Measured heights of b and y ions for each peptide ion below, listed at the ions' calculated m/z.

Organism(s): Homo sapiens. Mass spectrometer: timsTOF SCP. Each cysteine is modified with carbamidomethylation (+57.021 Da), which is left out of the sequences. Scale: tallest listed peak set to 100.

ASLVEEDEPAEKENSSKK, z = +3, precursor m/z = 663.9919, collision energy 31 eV
272.160 32 b3
371.229 17 b4
410.730 43 y7^2
449.272 27 y4
475.251 33 y8^2
500.271 33 b5
559.296 12 y10^2
563.315 23 y5
629.314 34 b6
681.331 66 y12^2
692.357 49 y6
744.341 50 b7
745.852 52 y13^2
810.373 66 y14^2
820.452 15 y7
859.908 100 y15^2
916.450 40 y16^2
949.495 25 y8
959.966 24 y17^2
1117.585 24 y10

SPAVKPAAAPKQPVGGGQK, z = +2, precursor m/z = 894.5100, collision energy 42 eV
256.129 93 b3
355.198 91 b4
446.236 91 y5
483.293 76 b5
642.357 29 y7
722.420 55 b8
770.416 46 y8
793.457 100 b9
898.510 41 y9
995.563 19 y10
1066.600 25 y11
1137.637 46 y12
1305.727 91 y14

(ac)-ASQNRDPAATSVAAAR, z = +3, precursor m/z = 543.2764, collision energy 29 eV
388.230 69 y4
487.299 69 y5
574.331 59 y6
675.378 8 y7
714.317 45 b6
746.416 66 y8
757.887 100 y15^2
882.406 53 b8